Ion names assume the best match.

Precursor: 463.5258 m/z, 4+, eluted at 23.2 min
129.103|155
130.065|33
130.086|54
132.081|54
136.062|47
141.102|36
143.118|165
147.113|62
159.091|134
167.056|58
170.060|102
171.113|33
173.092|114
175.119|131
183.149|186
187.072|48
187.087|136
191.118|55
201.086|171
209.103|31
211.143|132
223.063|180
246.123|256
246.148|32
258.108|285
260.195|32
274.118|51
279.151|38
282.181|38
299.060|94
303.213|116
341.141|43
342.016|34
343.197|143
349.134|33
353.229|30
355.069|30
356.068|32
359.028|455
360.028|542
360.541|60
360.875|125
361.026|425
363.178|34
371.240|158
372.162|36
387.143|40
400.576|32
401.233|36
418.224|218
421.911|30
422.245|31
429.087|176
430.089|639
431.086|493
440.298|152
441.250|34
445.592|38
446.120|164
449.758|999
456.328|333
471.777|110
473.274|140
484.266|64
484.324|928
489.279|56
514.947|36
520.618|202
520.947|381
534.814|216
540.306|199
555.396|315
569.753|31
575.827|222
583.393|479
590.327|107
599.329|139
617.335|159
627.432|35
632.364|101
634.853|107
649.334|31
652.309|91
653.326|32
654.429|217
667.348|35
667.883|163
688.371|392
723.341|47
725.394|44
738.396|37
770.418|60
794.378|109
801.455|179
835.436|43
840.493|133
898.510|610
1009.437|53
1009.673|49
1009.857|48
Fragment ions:
129.10 y1-H2O
130.09 y1-NH3
147.11 y1
258.11 internal-AEG
282.18 internal-PLA
303.21 y2
353.23 b3-H2O
371.24 b3
401.23 y7²⁺
441.25 y8-NH3²⁺
449.76 y8²⁺
456.33 a4
484.32 b4
489.28 y4
534.81 y10²⁺
555.40 a5
583.39 b5
590.33 y11-H2O²⁺
599.33 y11²⁺
617.34 y5
634.85 y12²⁺
654.43 b6
688.37 y6
801.46 y7
840.49 b8
898.51 y8
Interpretation: RLTLVAEGLPLAQADRK (secure)
Modified residues: none
Chemical formula: C81H143N25O24
Theoretical neutral mass: 1850.0738 Da
Error: +0.2 ppm
Matched intensity: 42%
Backbone bonds with an ion: 13 of 16
Order taken from the database: R1-T3, A14-D15
Likely also present: KGDFFGAAFAPAGHPSAAK, 4+, precursor 462.49. Ions: y5 473.27, b6 652.31, y7 667.35, b7 723.34, b8 794.38, y9 835.44

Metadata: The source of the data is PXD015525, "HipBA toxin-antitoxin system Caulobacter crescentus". Sample from Caulobacter vibrioides NA1000. Experimental condition: strain: NA1000; material: cells; genotype: wild type; time: exponential phase; medium: PYE; extract: SCX fraction, IMAC phosphopeptide enrichment. Digested with trypsin. Spectra were acquired by HCD fragmentation; the instrument was Q Exactive.